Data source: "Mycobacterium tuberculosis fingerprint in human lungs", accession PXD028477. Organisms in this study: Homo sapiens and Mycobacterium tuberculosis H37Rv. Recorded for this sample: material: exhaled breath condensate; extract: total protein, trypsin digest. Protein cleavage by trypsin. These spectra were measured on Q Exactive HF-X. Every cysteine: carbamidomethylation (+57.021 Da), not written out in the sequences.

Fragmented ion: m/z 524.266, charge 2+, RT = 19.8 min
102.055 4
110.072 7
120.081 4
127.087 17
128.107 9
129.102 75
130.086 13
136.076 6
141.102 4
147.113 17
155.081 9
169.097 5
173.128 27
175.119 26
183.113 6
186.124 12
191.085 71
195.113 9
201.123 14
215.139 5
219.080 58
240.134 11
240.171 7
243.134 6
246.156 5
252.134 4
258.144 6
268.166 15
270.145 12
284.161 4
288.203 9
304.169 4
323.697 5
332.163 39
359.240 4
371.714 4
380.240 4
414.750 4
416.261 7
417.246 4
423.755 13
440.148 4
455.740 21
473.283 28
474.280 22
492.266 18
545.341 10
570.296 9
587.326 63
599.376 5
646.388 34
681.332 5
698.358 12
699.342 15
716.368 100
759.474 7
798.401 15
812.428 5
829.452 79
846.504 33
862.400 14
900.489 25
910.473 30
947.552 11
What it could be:
#1 M(ox)ALENGGLAR: 99%
Mods: oxidation on M1 | Elemental formula: C42H74N14O15S | Monoisotopic mass: 1046.5179 Da | Intensity explained: 54% | Bonds covered: 9 of 9 | Source protein: Inter-alpha-trypsin inhibitor heavy chain H4 (ITIH4, Q3T052) | Location: 430-439 | Neutral mass: 1046.517 Da | Residues whose order the peaks leave open: none
Annotated peaks: 175.12: y1; 246.16: y2; 359.24: y3; 416.26: y4; 473.28: y5; 587.33: y6; 716.37: y7; 829.45: y8; 900.49: y9; 219.08: b2; 332.16: b3; 570.30: y6-NH3; 698.36: y7-H2O; 699.34: y7-NH3; 812.43: y8-NH3; 155.08: b2-CH4SO; 268.17: b3-CH4SO; 191.09: a2; 304.17: a3; 492.27: prec-CH4SO++; 215.14: int. LE-CO; 243.13: int. LE; 102.06: imm E